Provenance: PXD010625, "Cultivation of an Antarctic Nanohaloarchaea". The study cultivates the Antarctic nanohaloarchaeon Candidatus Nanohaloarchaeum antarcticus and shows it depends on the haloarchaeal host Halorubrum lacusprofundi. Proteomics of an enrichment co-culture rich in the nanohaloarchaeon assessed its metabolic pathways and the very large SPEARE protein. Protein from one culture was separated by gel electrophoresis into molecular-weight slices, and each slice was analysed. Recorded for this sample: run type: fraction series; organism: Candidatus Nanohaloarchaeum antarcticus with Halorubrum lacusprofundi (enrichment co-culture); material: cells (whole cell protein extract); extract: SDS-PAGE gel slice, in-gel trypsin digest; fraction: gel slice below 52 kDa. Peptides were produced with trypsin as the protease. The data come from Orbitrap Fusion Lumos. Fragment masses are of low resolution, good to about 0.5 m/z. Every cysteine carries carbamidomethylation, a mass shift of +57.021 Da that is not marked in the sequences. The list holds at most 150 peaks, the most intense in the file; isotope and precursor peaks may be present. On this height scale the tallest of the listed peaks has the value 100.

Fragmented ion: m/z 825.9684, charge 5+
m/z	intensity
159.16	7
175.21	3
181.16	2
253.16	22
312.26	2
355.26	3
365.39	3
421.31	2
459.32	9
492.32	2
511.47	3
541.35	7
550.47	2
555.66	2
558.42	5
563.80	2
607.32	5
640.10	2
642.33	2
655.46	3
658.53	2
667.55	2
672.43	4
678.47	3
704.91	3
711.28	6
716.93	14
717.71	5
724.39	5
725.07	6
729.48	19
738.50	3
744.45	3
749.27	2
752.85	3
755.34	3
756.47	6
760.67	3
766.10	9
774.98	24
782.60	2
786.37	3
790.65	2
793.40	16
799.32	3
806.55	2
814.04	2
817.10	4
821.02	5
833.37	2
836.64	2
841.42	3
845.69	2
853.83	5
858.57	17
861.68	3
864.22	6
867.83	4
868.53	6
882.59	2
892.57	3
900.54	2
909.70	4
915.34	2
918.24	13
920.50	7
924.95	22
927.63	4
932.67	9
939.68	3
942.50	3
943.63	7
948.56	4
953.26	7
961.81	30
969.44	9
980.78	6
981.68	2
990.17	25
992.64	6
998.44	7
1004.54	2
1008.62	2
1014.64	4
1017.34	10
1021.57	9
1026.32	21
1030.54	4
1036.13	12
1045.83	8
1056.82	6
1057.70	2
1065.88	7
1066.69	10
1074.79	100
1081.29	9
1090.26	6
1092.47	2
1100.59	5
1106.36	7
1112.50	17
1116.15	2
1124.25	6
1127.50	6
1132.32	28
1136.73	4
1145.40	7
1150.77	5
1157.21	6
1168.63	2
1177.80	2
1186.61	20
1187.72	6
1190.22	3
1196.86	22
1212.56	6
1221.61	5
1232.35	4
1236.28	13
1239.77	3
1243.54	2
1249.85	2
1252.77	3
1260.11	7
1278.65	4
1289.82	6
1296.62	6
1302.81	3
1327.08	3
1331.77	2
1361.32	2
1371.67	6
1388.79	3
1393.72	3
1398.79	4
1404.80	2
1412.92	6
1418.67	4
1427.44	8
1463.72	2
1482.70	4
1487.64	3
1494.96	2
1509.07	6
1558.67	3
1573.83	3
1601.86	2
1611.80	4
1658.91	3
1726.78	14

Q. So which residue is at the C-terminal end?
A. Arginine, symbol R.

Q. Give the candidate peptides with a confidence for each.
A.
1) HDPAADADPARDTNTWEDPESGEVRGDSLYEGNVFHR | 0.99

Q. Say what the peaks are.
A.
159.16 → Imm-W
175.21 → y1
253.16 → b2
312.26 → y2
421.31 → b4
459.32 → y3
492.32 → b5
541.35 → y4-NH3
558.42 → y4
607.32 → b6
672.43 → y5
716.93 → y19^3
729.48 → y6
766.10 → b15-H2O^2
774.98 → b15^2
793.40 → b8
858.57 → y7
918.24 → y16^2
932.67 → b17^2
961.81 → y17^2
969.44 → b27^3
990.17 → b18^2
1021.57 → y8
1026.32 → y18^2
1036.13 → b29^3
1074.79 → y19^2
1100.59 → b11-NH3
1132.32 → y20^2
1196.86 → y21^2
1221.61 → y10
1236.28 → y33^3
1393.72 → y12

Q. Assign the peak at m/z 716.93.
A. m/z 716.93: y19^3, the last 19 residues (PESGEVRGDSLYEGNVFHR), charge 3+.

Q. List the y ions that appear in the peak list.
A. y1, y2, y3, y4, y5, y6, y7, y8, y10, y12, y16, y17, y18, y19, y20, y21 and y33.

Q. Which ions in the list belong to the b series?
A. b2, b4, b5, b6, b8, b15, b17, b18, b27 and b29.

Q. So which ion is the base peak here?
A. m/z 1074.79 represents y19^2, namely the last 19 residues (PESGEVRGDSLYEGNVFHR), charge 2+.